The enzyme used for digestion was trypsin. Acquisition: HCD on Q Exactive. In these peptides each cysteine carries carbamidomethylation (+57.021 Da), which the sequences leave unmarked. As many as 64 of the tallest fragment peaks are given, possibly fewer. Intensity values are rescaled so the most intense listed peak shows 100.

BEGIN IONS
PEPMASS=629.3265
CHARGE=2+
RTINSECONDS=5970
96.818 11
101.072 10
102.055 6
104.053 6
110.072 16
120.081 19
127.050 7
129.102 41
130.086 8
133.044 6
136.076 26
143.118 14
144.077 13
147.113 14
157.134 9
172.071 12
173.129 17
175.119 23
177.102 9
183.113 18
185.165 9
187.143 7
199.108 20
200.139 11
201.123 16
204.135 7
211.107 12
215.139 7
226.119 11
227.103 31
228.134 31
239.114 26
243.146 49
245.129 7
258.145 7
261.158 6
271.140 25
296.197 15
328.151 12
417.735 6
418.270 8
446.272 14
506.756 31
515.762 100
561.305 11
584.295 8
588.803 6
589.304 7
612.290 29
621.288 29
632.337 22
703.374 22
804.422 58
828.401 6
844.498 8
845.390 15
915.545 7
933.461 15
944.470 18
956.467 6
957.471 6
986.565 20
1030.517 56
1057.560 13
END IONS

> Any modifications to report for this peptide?
None.

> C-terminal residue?
Arginine (R).

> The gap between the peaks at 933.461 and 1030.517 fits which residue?
Difference 97.056, in line with proline (P) (residue mass 97.053).

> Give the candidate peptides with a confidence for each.
LNPETAADLSAR 0.99

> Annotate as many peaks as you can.
E immonium 102.055, y1 175.119, a2 200.139, b2-NH3 211.107, b2 228.134, internal PET 328.151, y4 446.272, y10-H2O^2 506.756, y10^2 515.762, y5 561.305, y6 632.337, y7 703.374, y8 804.422, y9 933.461, y10 1030.517

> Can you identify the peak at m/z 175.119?
m/z 175.119, ion y1, the last residue (R), charge 1+.

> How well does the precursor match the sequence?
Theoretical m/z = 629.3253, thus error = +1.9 ppm.